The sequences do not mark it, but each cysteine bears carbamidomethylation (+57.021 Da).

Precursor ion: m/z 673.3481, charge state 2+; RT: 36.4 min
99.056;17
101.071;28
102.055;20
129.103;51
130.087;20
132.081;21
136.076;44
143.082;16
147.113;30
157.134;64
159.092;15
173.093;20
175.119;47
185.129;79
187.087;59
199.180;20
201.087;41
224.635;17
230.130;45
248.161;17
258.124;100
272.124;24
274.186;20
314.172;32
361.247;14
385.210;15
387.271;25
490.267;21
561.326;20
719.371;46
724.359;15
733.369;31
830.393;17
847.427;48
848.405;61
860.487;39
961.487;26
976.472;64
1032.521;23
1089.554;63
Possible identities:
* LAEALDGDAELTK - 0.99
PTMs: none | Molecular formula: C57H96N14O23 | Precursor error: +3.2 ppm | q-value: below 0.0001 | Protein match: Acyl-CoA synthetase (OGH68_10980, A0ABY6I4R0) | Position in protein: 235-247 | Species: Streptomyces peucetius | Order not shown by the fragments: L1-A2, G7-D8, A9-E10
Peak labels:
| m/z | ion |
|---|---|
| 102.06 | immonium E |
| 129.10 | y1-H2O |
| 130.09 | y1-NH3 |
| 147.11 | y1 |
| 157.13 | a2 |
| 185.13 | b2 |
| 248.16 | y2 |
| 272.12 | int(AEA) |
| 314.17 | b3 |
| 361.25 | y3 |
| 385.21 | b4 |
| 561.33 | y5 |
| 733.37 | y7 |
| 830.39 | y8-H2O |
| 848.41 | y8 |
| 961.49 | y9 |
| 1032.52 | y10 |

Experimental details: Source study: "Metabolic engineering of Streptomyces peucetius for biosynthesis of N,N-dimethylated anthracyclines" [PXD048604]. Material from Streptomyces peucetius subsp. caesius was analysed. Proteins were subjected to digestion with trypsin. The instrument in this experiment was Q Exactive HF; ions were fragmented by HCD.